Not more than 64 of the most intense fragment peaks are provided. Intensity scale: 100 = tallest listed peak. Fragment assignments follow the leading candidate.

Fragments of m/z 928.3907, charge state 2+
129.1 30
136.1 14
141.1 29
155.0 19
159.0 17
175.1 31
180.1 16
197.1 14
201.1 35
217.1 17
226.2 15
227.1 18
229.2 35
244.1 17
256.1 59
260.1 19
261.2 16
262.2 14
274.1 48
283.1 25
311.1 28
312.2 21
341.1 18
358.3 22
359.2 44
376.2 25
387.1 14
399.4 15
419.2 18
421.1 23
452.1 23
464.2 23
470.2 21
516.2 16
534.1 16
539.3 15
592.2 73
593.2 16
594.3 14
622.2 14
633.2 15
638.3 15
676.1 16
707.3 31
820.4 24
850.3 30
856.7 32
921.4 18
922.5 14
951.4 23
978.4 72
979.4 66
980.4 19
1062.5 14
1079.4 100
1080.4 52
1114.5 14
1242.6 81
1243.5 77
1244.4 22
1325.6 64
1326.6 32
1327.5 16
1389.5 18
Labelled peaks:
  592.2 y(4)+
  707.3 y(5)+
  820.4 y(6)+
  921.4 y(7)+
  978.4 y(8)+
  1079.4 y(9)+
  274.1 b(3)+
  387.1 b(4)+
  534.1 b(5)+
  129.1 y(1)-H2O+
  1062.5 y(9)-NH3+
  141.1 b(2)-H2O+
  256.1 b(3)-H2O+
  516.2 b(5)-H2O+
  359.2 a(4)+
  850.3 a(7)+
  593.2 y(4)+ isotope
  1080.4 y(9)+ isotope
Sequences that fit:
1. GTDIM(ox)Y(ph)TGTLDCWRK: tentative, 50%
2. GT(ph)DIM(ox)YTGTLDCWRK: doubtful, 25%
3. GTDIM(ox)YT(ph)GTLDCWRK: doubtful, 20%
The site of the modification is ambiguous.
Source protein: ADP/ATP translocase 2 (Slc25a5, P51881)
Position in protein: 246-260
Organism: Mus musculus
Measured neutral mass: 1854.767 Da

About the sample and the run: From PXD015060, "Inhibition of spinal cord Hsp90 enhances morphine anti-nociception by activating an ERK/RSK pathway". Sample source (organism): Mus musculus. Sample details: material: spinal cord lysate; extract: SDS-PAGE gel slice, in-gel trypsin digest. The data come from Orbitrap Fusion Lumos. Fragment masses are of low resolution, good to about 0.5 m/z.